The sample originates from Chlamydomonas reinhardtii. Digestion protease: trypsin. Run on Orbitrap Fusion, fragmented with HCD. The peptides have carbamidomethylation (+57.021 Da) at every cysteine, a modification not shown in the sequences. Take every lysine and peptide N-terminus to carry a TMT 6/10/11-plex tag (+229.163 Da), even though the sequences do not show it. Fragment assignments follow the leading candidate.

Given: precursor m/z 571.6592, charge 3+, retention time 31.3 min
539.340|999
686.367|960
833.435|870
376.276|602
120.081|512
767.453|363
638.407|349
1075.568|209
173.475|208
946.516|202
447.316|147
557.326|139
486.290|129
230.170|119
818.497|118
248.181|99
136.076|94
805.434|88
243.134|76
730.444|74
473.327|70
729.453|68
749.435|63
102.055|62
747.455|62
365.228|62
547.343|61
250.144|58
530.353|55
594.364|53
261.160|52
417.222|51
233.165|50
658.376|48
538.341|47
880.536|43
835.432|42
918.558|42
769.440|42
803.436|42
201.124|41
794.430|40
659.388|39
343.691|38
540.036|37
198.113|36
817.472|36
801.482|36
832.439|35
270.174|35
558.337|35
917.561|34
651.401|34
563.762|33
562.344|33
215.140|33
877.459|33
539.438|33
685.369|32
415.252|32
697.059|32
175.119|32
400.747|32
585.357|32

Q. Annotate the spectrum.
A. 376.276 -> y1 | 539.340 -> y2 | 270.174 -> y2(2+) | 638.407 -> y3 | 767.453 -> y4 | 880.536 -> y5 | 415.252 -> b2 | 486.290 -> b3 | 557.326 -> b4 | 686.367 -> b5 | 833.435 -> b6 | 946.516 -> b7 | 1075.568 -> b8 | 749.435 -> y4-H2O | 658.376 -> a5 | 215.140 -> internal LE-CO | 233.165 -> internal FL-CO | 243.134 -> internal LE | 261.160 -> internal FL | 102.055 -> immonium E | 120.081 -> immonium F | 136.076 -> immonium Y | 230.170 -> tag ion

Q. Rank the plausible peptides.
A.
1. NAAAEFLEVYK, high

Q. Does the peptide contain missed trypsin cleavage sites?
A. None present.

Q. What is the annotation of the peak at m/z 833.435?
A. The signal at m/z 833.435 is annotated b6: the first 6 residues (NAAAEF), charge 1+.